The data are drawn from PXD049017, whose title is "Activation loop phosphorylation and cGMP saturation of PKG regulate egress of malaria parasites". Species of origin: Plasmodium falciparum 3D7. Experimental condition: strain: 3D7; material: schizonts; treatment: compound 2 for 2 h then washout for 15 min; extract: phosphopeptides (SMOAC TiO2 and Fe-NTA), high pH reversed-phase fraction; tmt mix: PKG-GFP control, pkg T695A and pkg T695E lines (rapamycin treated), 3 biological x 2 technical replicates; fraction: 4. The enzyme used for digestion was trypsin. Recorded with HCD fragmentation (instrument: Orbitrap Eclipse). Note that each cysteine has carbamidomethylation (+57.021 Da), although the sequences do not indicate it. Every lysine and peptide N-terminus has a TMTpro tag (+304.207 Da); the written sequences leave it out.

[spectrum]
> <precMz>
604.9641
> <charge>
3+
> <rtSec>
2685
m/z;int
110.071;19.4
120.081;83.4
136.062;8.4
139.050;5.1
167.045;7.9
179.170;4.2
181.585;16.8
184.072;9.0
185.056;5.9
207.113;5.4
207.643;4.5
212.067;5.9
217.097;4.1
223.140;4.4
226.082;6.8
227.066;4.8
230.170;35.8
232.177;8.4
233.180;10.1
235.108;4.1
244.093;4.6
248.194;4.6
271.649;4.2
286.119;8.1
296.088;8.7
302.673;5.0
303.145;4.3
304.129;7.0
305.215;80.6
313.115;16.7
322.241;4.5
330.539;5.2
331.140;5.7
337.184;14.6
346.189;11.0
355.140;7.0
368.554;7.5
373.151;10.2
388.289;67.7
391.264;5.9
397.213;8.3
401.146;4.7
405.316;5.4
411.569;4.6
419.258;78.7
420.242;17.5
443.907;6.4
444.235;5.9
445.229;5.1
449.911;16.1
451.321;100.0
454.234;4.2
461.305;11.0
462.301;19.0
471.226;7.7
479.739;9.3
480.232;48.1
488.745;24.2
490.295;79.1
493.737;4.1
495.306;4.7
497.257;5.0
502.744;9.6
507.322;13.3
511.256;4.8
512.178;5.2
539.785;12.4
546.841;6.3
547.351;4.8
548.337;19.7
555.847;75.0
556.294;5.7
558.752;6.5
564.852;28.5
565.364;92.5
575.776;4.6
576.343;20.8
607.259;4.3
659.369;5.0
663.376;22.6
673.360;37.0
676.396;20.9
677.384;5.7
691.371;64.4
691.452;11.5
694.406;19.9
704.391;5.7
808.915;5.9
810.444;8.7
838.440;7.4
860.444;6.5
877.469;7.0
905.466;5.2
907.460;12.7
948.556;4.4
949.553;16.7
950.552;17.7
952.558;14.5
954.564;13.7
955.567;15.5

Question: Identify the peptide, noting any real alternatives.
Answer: NANSFS[Phospho]NENK - 98%

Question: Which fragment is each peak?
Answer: y1 (451.321); y2 (565.364); y3 (694.406); b1 (419.258); b2 (490.295); b4 (691.371); b5 (838.440); y2-H2O (547.351); y2-NH3 (548.337); y3-H2O (676.396); y3-NH3 (677.384); y5-H3PO4 (877.469); y7-H3PO4++ (556.294); b4-H2O (673.360); b6-H3PO4 (907.460); a1 (391.264); a2 (462.301); a3 (576.343); a4 (663.376); a5 (810.444); int. SF-CO (207.113); int. SF-H2O (217.097); int. NE-H2O (226.082); int. SF (235.108); int. NE (244.093); immonium F (120.081); cleaved tag (305.215)